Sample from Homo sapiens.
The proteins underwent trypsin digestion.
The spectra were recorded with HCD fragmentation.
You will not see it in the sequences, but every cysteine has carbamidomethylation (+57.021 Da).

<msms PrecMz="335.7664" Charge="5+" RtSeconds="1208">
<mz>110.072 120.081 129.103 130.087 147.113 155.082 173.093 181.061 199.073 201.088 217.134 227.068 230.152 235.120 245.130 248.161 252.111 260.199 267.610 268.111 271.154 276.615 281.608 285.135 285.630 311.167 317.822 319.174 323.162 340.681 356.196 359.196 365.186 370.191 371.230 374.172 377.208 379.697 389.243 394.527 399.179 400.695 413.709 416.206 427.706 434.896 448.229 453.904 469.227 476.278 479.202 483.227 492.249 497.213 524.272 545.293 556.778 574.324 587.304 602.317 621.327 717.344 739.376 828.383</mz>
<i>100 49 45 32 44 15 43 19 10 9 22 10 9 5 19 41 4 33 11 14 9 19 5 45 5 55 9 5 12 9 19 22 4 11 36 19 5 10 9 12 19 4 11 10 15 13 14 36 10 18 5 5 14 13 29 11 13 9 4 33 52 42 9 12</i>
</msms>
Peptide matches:
* AEN(deam)GGRPPHHPFETK - 0.99
PTMs: deamidation on N3; Monoisotopic mass: 1673.7910 Da; Mass error: +2.7 ppm; Bonds covered: 10 of 14; Taxon: Homo sapiens; Stretches of unproven order: A1-E2, G5-P8
Peak assignments:
- 147.113: y1
- 248.161: y2
- 377.208: y3
- 524.272: y4
- 621.327: y5
- 311.167: y5++
- 379.697: y6++
- 448.229: y7++
- 434.896: y11+++
- 453.904: y12+++
- 492.249: y13+++
- 201.088: b2
- 129.103: y1-H2O
- 130.087: y1-NH3
- 230.152: y2-H2O
- 359.196: y3-H2O
- 173.093: a2
- 217.134: int PF-CO
- 235.120: int PH
- 245.130: int PF
- 271.154: int GGR
- 374.172: int PFE
- 110.072: immonium H
- 120.081: immonium F